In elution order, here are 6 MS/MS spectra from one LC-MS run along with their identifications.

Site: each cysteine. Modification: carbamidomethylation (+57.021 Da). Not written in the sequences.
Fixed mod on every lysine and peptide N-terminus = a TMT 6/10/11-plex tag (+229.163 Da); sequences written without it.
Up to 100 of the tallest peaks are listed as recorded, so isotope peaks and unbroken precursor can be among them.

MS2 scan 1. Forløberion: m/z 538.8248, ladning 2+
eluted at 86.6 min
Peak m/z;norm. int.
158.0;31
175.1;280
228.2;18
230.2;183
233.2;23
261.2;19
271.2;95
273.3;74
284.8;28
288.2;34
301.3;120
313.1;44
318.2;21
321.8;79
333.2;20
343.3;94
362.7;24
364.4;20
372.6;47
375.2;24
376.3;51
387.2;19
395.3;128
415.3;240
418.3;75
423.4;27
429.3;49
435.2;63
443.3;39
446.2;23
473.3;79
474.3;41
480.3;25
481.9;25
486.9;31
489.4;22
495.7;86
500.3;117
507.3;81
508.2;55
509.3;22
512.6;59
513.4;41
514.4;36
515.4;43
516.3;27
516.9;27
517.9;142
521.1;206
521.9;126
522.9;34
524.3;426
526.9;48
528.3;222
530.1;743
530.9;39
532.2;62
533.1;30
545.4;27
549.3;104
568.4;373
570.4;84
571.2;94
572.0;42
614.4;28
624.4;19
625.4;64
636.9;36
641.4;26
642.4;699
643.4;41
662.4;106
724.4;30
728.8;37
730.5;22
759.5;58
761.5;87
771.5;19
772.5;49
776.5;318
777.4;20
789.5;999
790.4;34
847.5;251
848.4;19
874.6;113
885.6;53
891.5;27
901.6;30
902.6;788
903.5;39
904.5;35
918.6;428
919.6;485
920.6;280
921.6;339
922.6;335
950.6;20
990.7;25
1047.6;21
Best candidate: ANINFLR
Confidence in the match: secure
Modified residues: only the fixed ones | Neutral mass: 1075.635 Da
Explained peaks: 175.1 y1, 271.2 y2-17, 273.3 a1, 288.2 y2, 301.3 b1, 415.3 b2, 418.3 y3-17, 435.2 y3, 500.3 a3, 528.3 b3, 530.1 parent-18^2, 549.3 y4, 614.4 a4, 624.4 b4-18, 625.4 b4-17, 642.4 b4, 643.4 b4 13C, 662.4 y5, 759.5 y6-17, 761.5 a5, 771.5 b5-18, 772.5 b5-17, 776.5 y6, 777.4 y6 13C, 789.5 b5, 790.4 b5 13C, 874.6 a6, 885.6 b6-17, 902.6 b6, 903.5 b6 13C

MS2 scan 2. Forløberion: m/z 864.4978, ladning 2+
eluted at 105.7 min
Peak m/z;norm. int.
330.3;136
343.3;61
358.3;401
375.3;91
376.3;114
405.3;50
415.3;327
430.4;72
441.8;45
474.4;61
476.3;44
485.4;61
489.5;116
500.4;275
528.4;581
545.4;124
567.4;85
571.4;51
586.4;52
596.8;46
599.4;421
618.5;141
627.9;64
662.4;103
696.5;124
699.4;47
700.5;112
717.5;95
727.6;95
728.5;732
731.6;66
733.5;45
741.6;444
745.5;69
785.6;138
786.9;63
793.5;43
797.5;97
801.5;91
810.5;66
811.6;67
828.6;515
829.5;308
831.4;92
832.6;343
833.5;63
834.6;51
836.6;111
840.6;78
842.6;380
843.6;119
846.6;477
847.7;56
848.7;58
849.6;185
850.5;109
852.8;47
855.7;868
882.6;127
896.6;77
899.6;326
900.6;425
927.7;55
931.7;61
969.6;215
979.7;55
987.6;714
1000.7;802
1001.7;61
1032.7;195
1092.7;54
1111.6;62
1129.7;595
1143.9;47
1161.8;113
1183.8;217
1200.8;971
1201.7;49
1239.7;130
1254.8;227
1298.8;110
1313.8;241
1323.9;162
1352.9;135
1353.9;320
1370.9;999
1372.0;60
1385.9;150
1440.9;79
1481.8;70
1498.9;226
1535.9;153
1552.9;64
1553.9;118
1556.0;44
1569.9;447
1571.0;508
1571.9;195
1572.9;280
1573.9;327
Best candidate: QGLAETASPVAVSLR
Confidence in the match: secure
Modified residues: only the fixed ones | Neutral mass: 1726.981 Da
Explained peaks: 330.3 a1, 358.3 b1, 375.3 y3, 415.3 b2, 474.4 y4, 500.4 a3, 528.4 b3, 545.4 y5, 571.4 a4, 599.4 b4, 700.5 a5, 728.5 b5, 741.6 y7, 801.5 a6, 810.5 y8-18, 828.6 y8, 855.7 parent-18^2, 882.6 b7-18 or y9-17, 899.6 y9, 900.6 b7, 969.6 b8-18, 987.6 b8, 1000.7 y10, 1001.7 y10 13C, 1111.6 y11-18, 1129.7 y11, 1183.8 b10, 1200.8 y12, 1201.7 y12 13C, 1254.8 b11, 1313.8 y13, 1352.9 y14-18, 1353.9 b12, 1370.9 y14, 1372.0 y14 13C, 1440.9 b13, 1535.9 b14-18, 1553.9 b14

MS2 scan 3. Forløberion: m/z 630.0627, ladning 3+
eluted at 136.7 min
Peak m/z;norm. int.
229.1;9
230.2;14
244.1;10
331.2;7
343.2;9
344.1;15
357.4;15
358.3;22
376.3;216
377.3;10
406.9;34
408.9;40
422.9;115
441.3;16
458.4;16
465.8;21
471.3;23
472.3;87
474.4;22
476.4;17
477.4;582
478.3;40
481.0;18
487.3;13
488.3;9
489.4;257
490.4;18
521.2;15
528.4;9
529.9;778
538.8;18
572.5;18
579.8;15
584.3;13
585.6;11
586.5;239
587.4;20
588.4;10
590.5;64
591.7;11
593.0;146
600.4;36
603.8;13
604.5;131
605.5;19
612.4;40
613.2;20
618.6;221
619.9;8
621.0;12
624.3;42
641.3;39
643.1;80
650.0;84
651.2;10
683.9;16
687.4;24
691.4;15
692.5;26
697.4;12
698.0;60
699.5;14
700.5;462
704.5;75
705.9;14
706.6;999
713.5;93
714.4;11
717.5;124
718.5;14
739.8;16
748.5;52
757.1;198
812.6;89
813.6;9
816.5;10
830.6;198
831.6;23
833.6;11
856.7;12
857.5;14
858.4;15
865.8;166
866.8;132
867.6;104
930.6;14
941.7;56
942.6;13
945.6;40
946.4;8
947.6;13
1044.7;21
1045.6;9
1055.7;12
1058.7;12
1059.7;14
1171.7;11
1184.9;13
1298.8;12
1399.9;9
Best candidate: KQEVDILDLK
Confidence in the match: secure
Modified residues: only the fixed ones | Neutral mass: 1887.166 Da
Explained peaks: 376.3 y1, 377.3 y1 13C, 406.9 y5-18^2, 422.9 b3^2, 471.3 y2-18, 472.3 y2-17 or b4^2, 489.4 y2, 490.4 y2 13C, 529.9 b5^2, 586.5 b6^2 or y3-18, 604.5 y3, 605.5 y3 13C, 624.3 parent-18^3, 700.5 b8^2, 717.5 y4, 718.5 y4 13C, 757.1 b9^2, 812.6 y5-18, 813.6 y5-18 13C, 830.6 y5, 831.6 y5 13C, 945.6 y6, 946.4 y6 13C, 1044.7 y7, 1045.6 y7 13C

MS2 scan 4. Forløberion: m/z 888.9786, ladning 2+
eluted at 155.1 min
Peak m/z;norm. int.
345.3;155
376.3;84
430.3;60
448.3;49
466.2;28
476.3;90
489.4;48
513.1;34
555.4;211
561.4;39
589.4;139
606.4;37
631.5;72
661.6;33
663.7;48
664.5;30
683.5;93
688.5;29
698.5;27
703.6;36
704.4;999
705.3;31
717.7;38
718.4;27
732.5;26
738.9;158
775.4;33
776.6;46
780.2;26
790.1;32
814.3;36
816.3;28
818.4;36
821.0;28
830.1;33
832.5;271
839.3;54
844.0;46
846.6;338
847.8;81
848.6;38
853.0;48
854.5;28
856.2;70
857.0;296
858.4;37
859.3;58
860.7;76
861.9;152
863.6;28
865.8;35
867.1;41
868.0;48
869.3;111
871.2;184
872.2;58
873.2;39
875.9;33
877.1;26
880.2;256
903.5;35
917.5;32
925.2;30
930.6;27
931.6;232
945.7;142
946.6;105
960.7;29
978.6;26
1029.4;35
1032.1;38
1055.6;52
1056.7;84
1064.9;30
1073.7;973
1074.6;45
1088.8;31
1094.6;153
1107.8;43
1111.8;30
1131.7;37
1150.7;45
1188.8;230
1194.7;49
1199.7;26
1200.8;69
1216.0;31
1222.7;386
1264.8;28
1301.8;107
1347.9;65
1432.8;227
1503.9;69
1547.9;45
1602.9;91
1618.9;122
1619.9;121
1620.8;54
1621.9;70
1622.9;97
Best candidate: DMLDQVYQPLAVR
Confidence in the match: secure
Modified residues: only the fixed ones | Neutral mass: 1775.943 Da
Explained peaks: 345.3 b1 or y3, 448.3 a2, 476.3 b2, 555.4 y5, 561.4 a3, 589.4 b3, 683.5 y6, 704.4 b4, 705.3 b4 13C, 832.5 b5, 846.6 y7, 847.8 y7 13C, 880.2 parent-18^2, 931.6 b6, 945.7 y8, 946.6 y8 13C, 1056.7 y9-17, 1073.7 y9, 1074.6 y9 13C, 1094.6 b7, 1188.8 y10, 1194.7 a8, 1222.7 b8, 1301.8 y11, 1432.8 y12 or b10, 1503.9 b11, 1602.9 b12

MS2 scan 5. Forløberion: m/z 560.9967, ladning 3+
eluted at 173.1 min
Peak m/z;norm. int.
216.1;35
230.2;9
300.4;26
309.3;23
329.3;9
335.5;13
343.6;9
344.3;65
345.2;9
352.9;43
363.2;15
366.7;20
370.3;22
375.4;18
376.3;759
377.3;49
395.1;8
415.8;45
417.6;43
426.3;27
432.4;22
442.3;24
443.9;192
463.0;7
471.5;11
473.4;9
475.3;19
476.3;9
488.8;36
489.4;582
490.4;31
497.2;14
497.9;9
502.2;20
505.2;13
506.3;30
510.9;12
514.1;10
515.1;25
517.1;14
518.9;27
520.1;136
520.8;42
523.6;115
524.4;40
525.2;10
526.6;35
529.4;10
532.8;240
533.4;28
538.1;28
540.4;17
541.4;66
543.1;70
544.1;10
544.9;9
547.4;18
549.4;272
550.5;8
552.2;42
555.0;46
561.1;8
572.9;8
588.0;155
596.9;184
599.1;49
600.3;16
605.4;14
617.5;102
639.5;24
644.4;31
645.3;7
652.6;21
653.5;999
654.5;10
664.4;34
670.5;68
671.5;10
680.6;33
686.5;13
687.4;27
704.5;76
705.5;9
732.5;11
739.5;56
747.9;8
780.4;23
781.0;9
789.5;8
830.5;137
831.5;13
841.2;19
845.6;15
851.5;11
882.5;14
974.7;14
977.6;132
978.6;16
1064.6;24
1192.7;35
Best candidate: LVVECFSQLK
Confidence in the match: secure
Modified residues: only the fixed ones | Neutral mass: 1679.968 Da
Explained peaks: 309.3 y3^2, 352.9 y4^2, 376.3 y1, 377.3 y1 13C, 415.8 b5^2, 426.3 y5^2, 442.3 b2, 489.4 y2, 490.4 y2 13C, 506.3 y6^2, 532.8 b7^2, 541.4 b3, 588.0 b8-18^2, 596.9 b8^2, 617.5 y3, 644.4 b9-18^2, 652.6 b4-18, 653.5 b9^2, 670.5 b4, 671.5 b4 13C, 687.4 y4-17, 704.5 y4, 705.5 y4 13C, 830.5 b5, 831.5 b5 13C, 977.6 b6, 978.6 b6 13C, 1064.6 b7, 1192.7 b8

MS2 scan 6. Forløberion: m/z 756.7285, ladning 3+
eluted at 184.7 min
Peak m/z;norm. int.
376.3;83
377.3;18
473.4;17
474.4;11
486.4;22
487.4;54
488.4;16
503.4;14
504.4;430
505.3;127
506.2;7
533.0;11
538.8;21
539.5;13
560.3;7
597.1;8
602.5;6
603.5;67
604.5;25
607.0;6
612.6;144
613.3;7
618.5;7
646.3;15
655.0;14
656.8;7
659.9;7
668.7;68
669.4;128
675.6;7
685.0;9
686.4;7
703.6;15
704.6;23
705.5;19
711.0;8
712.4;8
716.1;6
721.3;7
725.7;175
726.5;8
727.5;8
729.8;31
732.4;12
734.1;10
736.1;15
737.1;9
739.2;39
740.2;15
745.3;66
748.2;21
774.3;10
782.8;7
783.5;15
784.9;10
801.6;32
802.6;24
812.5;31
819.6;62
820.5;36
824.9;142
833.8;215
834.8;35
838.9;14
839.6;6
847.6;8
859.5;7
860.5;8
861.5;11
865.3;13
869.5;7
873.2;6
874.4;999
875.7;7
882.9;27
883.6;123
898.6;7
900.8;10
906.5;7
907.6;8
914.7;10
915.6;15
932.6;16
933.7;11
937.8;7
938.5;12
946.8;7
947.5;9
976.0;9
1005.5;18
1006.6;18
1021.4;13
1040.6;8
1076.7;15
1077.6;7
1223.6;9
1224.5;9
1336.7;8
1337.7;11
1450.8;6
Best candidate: TDSDEEVAM(+15.99)LLDTVQK
Confidence in the match: secure
Modified residues: oxidation on M9 | Neutral mass: 2267.164 Da
Explained peaks: 376.3 y1, 377.3 y1 13C, 486.4 y2-18, 487.4 y2-17, 488.4 y2-17 13C, 504.4 y2, 538.8 b8^2, 603.5 y3, 604.5 y3 13C, 612.6 b9^2, 668.7 b10^2, 704.6 y4, 725.7 b11^2, 801.6 y5-18, 819.6 y5, 820.5 y5 13C, 824.9 b13-18^2 or b13-17^2, 833.8 b13^2, 874.4 b14-18^2, 882.9 b14^2

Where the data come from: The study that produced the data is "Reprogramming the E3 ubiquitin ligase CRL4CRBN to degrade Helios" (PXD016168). The sample derives from Homo sapiens. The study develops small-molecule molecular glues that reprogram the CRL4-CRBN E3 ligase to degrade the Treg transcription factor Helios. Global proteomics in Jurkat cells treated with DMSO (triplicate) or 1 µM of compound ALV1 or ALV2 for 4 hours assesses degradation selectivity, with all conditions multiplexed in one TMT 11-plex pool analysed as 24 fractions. Recorded for this sample: run type: fraction series; strain: Jurkat; material: cells; health: T-cell acute lymphoblastic leukemia cell line; time: 4 hours; tmt channels: vehicle (DMSO) x3, ALV1 1 µM, ALV2 1 µM; fraction: 13. Proteolysis was carried out with trypsin. Precursors were fragmented using CID; instrument: Orbitrap Fusion Lumos. Fragment m/z values are accurate only to about 0.5.